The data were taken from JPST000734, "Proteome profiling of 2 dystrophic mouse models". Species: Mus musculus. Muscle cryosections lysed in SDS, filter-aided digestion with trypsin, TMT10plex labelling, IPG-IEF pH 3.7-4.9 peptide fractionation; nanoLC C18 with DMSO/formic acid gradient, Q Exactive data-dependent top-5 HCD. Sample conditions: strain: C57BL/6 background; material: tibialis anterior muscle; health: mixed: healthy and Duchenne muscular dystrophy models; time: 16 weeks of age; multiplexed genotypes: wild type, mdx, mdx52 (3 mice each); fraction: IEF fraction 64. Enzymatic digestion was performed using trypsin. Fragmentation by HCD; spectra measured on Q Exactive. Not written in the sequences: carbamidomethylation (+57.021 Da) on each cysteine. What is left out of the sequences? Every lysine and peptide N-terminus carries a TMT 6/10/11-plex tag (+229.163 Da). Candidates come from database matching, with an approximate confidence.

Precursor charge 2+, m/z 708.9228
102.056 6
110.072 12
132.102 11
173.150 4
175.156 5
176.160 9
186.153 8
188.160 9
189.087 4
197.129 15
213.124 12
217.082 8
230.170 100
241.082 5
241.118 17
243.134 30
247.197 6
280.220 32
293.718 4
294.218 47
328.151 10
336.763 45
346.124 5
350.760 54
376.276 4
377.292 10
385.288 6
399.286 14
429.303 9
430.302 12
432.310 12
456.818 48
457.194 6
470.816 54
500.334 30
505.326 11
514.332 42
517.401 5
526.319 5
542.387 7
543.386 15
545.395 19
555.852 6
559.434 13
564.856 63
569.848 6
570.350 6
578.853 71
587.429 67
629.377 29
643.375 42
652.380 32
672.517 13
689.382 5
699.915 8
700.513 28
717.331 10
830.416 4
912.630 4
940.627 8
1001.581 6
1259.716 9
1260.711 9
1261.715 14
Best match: KLPE(+14.02)SEEL (prob. 0.90)
Explained intensity: 45%
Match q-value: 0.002
Source protein: Myozenin-3 (Myoz3, Q8R4E4)
Protein positions: 238-245
Species: Mus musculus
Labelled peaks: 102.06: E immonium | 132.10: y1 | 230.17: tag ion | 243.13: y2-H2O | 328.15: internal PE(+14.02)S | 346.12: internal SEE | 457.19: internal PE(+14.02)SE | 470.82: b4++ | 505.33: b5-H2O++ | 514.33: b5++ | 559.43: a1 | 569.85: b6-H2O++ | 570.35: b6-H2O++ 13C | 578.85: b6++ | 587.43: b1 | 643.38: b7++ | 672.52: a2 | 699.92: p-H2O++ | 700.51: b2 | 717.33: y6 | 830.42: y7 | 912.63: a4 | 940.63: b4